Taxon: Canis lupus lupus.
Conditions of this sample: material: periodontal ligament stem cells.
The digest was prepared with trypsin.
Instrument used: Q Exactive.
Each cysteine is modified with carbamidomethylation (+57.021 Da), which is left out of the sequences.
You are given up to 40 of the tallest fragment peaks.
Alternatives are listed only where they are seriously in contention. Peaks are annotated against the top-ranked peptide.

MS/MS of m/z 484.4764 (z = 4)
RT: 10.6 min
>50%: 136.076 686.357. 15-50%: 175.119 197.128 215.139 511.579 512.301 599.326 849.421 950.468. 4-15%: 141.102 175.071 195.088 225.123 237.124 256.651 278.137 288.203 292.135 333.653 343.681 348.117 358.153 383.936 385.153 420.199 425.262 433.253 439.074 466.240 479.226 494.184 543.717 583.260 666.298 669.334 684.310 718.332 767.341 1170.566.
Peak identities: y1 +R = 175.12, y2 +I = 288.20, y3 +H = 425.26, y4(2+) +S = 256.65, y5 +S = 599.33, y6 +S = 686.36, y6(2+) = 343.68, y7 +Y = 849.42, y8 +T = 950.47, y13(2+) = 718.33, y13(3+) = 479.23, y14(3+) +P = 511.58, y14(4+) = 383.94, y6-17 = 669.33, b2-18 = 225.12, b3-18 = 385.15, a2 = 215.14, int(SS) = 175.07, int(GH) = 195.09, int(HGY) = 358.15, int(PAGHG) = 420.20, int(PAGHGY) = 583.26, Y immonium = 136.08
Peptide call: EICPAGHGYTYSSSHIR, confident
Elemental formula: C83H123N25O27S | Monoisotopic mass: 1933.8741 Da | Matched intensity: 71% | Cleavages seen: 10 of 16 | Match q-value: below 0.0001 | Neutral mass: 1933.876 Da